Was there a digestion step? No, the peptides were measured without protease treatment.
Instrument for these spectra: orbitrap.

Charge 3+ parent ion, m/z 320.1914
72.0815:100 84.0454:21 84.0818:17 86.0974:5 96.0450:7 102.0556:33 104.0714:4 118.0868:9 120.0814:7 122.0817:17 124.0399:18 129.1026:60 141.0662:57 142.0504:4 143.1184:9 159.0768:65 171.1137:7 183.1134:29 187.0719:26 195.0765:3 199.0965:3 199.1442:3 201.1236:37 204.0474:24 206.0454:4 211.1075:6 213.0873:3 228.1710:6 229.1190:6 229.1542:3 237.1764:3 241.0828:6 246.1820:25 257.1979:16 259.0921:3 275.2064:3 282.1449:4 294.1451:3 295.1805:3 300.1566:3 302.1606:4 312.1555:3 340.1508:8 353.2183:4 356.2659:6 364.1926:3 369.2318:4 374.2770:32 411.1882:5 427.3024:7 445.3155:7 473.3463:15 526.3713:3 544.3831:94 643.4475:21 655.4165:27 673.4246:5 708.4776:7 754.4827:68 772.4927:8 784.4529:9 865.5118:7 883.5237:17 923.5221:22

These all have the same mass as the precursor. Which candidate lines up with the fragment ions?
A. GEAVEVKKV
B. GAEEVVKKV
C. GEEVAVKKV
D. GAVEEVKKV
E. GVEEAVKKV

(C)

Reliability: very high, 99%
Peaks accounted for:
immonium V: 72.0815
immonium E-H2O: 84.0454
immonium K-NH3: 84.0818
immonium E: 102.0556
y1: 118.0868
VA-CO internal: 143.1184
a2: 159.0768
VA internal: 171.1137
b2: 187.0719
EV-CO internal: 201.1236
EV-H2O internal: 211.1075
y2-H2O: 228.1710
EV internal: 229.1190
y2-NH3: 229.1542
y4++: 237.1764
EE-H2O internal: 241.0828
y2: 246.1820
KK internal: 257.1979
EE internal: 259.0921
EVA-H2O internal: 282.1449
EVA internal: 300.1566
y3-H2O: 356.2659
y3: 374.2770
AVKK internal: 427.3024
y4: 473.3463
y5: 544.3831
y6: 643.4475
y7-H2O: 754.4827
y7: 772.4927
y8-H2O: 883.5237